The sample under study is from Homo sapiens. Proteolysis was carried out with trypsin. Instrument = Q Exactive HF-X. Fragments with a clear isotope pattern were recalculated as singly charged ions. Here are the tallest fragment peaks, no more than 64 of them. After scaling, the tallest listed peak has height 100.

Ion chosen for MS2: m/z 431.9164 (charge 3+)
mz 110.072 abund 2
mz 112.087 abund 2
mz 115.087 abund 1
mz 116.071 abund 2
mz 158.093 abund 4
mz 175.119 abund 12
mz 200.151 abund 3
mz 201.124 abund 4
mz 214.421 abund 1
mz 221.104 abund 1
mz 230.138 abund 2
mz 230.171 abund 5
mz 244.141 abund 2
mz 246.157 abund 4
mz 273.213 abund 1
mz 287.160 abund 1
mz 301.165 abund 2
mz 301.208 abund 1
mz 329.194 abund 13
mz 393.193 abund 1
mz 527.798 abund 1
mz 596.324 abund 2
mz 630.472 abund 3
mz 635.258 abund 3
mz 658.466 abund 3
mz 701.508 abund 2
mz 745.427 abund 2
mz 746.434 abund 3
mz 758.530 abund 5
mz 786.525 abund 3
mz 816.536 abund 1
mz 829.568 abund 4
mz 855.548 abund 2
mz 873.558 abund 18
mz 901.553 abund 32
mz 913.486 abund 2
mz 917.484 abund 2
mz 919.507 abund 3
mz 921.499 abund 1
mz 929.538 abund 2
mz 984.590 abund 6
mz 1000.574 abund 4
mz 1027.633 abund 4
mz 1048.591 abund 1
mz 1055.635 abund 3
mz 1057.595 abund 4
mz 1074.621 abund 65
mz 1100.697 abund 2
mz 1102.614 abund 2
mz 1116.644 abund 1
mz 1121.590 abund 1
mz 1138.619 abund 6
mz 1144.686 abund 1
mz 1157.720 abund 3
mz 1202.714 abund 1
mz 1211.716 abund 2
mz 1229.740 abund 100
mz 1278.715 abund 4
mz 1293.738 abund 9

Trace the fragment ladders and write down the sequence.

The neutral mass is 1292.727 Da for the 3+ precursor at m/z 431.9164.

The y ladder begins at 19.018 (water plus a proton) and is read from the C-terminus:
y1 175.119: +156.101 = R
y2 246.157: +71.038 = A
y3 393.193: +147.036 = M(+15.99)
Last y ion to whole peptide (MH+): 900.54 = a gap (residues unknown)

From the N-terminus, the b series, with one proton (1.007) as its origin:
b1 301.208: +300.201 = A with the terminal +229.16
b2 658.466: +357.258 = K(+229.16)
b3 786.525: +128.059 = Q
b4 901.553: +115.028 = D
b5 1048.591: +147.038 = M(+15.99)
Step from the final b ion to the whole peptide (MH+ - H2O): 227.13 = a gap (could be A + R, or L/I + N, or Q + V, in either order)

So the match is (tmt)-AK(tmt)QDM(ox)AR, and its mass works out to 1292.728 Da.

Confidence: very high
Fragment matches:
ion	m/z
R-NH3 immonium	112.087
y1-NH3	158.093
y1	175.119
tag ion	230.171
y2	246.157
a1	273.213
b1	301.208
y3-CH4SO	329.194
y3	393.193
a2	630.472
b2	658.466
a3	758.530
b3	786.525
a4	873.558
b4	901.553
y6-CH4SO	929.538
b5-CH4SO	984.590
b5	1048.591
b6-CH4SO	1055.635
precursor	1293.738